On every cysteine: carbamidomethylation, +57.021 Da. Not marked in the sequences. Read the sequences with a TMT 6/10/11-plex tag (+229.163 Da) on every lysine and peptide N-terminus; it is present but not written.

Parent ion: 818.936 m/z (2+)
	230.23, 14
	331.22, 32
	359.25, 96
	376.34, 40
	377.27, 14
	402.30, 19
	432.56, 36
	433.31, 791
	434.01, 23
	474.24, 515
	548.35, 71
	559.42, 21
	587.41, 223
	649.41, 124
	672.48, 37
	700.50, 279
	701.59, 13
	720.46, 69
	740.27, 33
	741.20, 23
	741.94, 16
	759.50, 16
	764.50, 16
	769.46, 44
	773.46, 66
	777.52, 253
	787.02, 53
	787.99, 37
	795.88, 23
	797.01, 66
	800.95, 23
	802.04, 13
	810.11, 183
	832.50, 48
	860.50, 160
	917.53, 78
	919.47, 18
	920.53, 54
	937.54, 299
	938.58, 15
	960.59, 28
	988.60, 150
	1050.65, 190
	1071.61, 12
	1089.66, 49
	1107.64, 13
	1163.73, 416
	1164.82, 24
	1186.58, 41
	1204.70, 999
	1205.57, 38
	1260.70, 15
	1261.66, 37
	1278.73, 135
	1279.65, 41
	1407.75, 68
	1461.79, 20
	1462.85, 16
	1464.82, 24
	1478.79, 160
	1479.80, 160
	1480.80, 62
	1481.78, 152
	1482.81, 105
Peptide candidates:
1. EDLLCGATDGK (confidence 99%)
PTMs: only the fixed ones; Calculated monoisotopic mass: 1635.8544 Da; Explained intensity: 81%; Species: Homo sapiens; Order taken from the database: none
Assigned peaks:
	230.23, 14 n/a
	331.22, 32 a1
	359.25, 96 b1
	376.34, 40 y1
	377.27, 14 y1 M+1
	402.30, 19 n/a
	432.56, 36 n/a
	433.31, 791 y2
	434.01, 23 n/a
	474.24, 515 b2
	548.35, 71 y3
	559.42, 21 a3
	587.41, 223 b3
	649.41, 124 y4
	672.48, 37 a4
	700.50, 279 b4
	701.59, 13 b4 M+1
	720.46, 69 y5
	740.27, 33 n/a
	741.20, 23 n/a
	741.94, 16 n/a
	759.50, 16 y6-H2O
	764.50, 16 n/a
	769.46, 44 n/a
	773.46, 66 n/a
	777.52, 253 y6
	787.02, 53 n/a
	787.99, 37 n/a
	795.88, 23 n/a
	797.01, 66 n/a
	800.95, 23 n/a
	802.04, 13 n/a
	810.11, 183 prec-H2O++
	832.50, 48 a5
	860.50, 160 b5
	917.53, 78 b6
	919.47, 18 y7-H2O
	920.53, 54 y7-NH3
	937.54, 299 y7
	938.58, 15 y7 M+1
	960.59, 28 a7
	988.60, 150 b7
	1050.65, 190 y8
	1071.61, 12 b8-H2O
	1089.66, 49 b8
	1107.64, 13 n/a
	1163.73, 416 y9
	1164.82, 24 y9 M+1
	1186.58, 41 b9-H2O
	1204.70, 999 b9
	1205.57, 38 b9 M+1
	1260.70, 15 y10-H2O
	1261.66, 37 n/a
	1278.73, 135 y10
	1279.65, 41 y10 M+1
	1407.75, 68 n/a
	1461.79, 20 n/a
	1462.85, 16 n/a
	1464.82, 24 n/a
	1478.79, 160 n/a
	1479.80, 160 n/a
	1480.80, 62 n/a
	1481.78, 152 n/a
	1482.81, 105 n/a

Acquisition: The origin of the sample is Homo sapiens. Recorded for this sample: run type: fraction series; strain: Jurkat; material: cells; health: T-cell acute lymphoblastic leukemia cell line; time: 4 hours; tmt channels: vehicle (DMSO) x3, ALV1 1 µM, ALV2 1 µM; fraction: 15. Proteins were cut into peptides with trypsin. Note that the data were acquired on Orbitrap Fusion Lumos with CID fragmentation. MS2 resolution: low (0.5 m/z tolerance).